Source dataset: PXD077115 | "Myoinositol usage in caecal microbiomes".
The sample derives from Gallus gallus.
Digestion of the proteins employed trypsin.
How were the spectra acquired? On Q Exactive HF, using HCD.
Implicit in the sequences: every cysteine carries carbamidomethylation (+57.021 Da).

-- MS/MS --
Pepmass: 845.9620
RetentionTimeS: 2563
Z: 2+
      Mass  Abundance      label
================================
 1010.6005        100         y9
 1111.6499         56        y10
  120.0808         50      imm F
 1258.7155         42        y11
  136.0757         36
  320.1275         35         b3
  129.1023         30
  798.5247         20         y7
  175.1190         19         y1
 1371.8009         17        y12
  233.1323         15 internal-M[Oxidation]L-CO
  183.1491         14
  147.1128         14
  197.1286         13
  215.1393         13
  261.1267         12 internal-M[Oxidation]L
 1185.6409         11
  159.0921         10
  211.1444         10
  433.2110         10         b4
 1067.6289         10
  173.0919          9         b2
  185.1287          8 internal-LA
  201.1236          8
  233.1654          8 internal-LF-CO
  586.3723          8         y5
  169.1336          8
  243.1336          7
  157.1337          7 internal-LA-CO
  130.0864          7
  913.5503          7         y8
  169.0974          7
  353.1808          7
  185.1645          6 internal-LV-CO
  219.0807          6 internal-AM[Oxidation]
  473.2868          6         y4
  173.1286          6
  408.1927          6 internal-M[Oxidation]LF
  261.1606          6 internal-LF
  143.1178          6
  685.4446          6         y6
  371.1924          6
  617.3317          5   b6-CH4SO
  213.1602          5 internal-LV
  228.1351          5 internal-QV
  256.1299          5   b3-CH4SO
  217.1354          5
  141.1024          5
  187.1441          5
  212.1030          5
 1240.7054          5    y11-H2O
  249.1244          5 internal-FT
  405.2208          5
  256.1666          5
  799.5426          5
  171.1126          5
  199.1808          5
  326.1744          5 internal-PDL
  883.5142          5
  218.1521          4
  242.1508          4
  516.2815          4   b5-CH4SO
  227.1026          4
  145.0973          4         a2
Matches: {"TAM[Oxidation]LFTPDLVLAQVR": 0.99}
Mods: oxidation on M3 | Molecular formula: C76H127N19O22S | Bond coverage: 11 of 14 | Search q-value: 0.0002 | Protein match: Unconventional myosin-Ia (MYO1A, P47807) | Organism: Gallus gallus | Precursor neutral mass: 1689.909 Da